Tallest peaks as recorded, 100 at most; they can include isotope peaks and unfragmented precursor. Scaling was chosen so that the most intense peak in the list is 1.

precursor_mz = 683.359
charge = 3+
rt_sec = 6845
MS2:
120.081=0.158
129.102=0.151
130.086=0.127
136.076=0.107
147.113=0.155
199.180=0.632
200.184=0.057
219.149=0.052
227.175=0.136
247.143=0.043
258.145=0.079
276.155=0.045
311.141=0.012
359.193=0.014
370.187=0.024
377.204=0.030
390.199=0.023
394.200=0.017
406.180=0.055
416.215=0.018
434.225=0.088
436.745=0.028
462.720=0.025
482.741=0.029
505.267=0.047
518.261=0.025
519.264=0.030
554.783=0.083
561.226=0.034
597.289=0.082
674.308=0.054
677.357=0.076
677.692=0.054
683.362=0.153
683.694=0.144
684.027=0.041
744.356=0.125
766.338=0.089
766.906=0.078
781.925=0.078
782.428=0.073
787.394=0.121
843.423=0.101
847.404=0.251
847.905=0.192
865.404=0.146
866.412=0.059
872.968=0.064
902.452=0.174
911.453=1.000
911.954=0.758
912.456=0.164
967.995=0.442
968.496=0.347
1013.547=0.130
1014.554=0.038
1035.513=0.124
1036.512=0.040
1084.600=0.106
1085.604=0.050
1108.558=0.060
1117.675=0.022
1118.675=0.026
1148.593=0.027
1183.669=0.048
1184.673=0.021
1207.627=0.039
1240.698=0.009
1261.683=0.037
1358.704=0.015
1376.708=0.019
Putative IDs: unknown
Precursor neutral mass: 2047.055 Da

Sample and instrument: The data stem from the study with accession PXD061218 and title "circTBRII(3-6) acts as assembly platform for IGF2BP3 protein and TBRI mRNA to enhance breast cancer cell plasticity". Taxon: Homo sapiens. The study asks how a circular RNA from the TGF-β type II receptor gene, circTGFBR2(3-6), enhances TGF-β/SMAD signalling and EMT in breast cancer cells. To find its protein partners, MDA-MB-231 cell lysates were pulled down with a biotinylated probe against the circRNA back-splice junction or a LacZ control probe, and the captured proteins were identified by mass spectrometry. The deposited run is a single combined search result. Experimental condition: strain: MDA-MB-231; material: cell lysate; extract: RNA pull-down with biotinylated antisense probe, on-bead tryptic digest. Proteins were proteolysed with trypsin. MS instrument: Orbitrap Exploris 480 | fragmentation: HCD.